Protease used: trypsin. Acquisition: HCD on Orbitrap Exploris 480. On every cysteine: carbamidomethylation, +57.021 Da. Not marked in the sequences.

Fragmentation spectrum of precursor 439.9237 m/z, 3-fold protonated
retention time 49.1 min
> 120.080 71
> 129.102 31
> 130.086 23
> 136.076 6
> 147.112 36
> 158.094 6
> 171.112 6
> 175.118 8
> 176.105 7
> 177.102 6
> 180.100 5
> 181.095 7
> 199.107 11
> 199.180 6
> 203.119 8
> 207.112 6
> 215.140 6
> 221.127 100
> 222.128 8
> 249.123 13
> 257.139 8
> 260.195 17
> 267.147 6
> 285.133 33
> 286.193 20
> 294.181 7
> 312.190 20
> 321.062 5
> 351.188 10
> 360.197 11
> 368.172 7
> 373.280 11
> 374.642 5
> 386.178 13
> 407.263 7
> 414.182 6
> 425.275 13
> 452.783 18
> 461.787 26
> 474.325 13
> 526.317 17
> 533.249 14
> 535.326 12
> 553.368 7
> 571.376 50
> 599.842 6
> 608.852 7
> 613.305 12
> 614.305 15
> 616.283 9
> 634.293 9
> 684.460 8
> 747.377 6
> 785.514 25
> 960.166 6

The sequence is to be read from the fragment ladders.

The precursor at m/z 439.9237 with charge 3+ has a neutral mass of 1316.749 Da.

y series (read from the C-terminus; start 19.018, water plus a proton):
y1 147.112: +128.094 = K
y2 260.195: +113.083 = L/I
y3 373.280: +113.085 = L/I
y4 474.325: +101.045 = T
y5 571.376: +97.051 = P
y6 684.460: +113.084 = L/I
y7 785.514: +101.054 = T
From the last y ion to the intact peptide (MH+): 532.24 = a gap, left open

b series (read from the N-terminus; start 1.007, a proton):
b2 249.123: +248.116 = possibly F + T (order not shown)
b4 533.249: +284.126 = possibly F + H (order not shown)
b5 634.293: +101.044 = T
b6 747.377: +113.084 = L/I

What the steps support is [248.116][284.126]TLPTLLK; they leave the rest open. L stands for leucine or isoleucine, which have the same mass.

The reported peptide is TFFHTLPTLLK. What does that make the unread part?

248.116 Da is TF, whose residues add up to 248.116.
284.126 Da is FH, whose residues add up to 284.127.
Whole peptide: calculated 1316.749 Da, measured 1316.749.

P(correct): 0.99
Peak labels: 120.08: immonium F, 129.10: y1-H2O, 130.09: y1-NH3, 147.11: y1, 171.11: PT-CO internal, 181.10: PT-H2O internal, 199.11: PT internal, 221.13: a2, 249.12: b2, 257.14: FH-CO internal, 260.20: y2, 285.13: FH internal, 286.19: y5^2+, 294.18: TLP-H2O internal, 312.19: TLP internal, 368.17: FHT-H2O internal, 373.28: y3, 386.18: FHT internal, 425.28: LPTL internal, 452.78: y8-H2O^2+, 461.79: y8^2+, 474.33: y4, 526.32: y9-H2O^2+, 533.25: b4, 535.33: y9^2+, 553.37: y5-H2O, 571.38: y5, 599.84: y10-H2O^2+, 608.85: y10^2+, 616.28: b5-H2O, 634.29: b5, 684.46: y6, 747.38: b6, 785.51: y7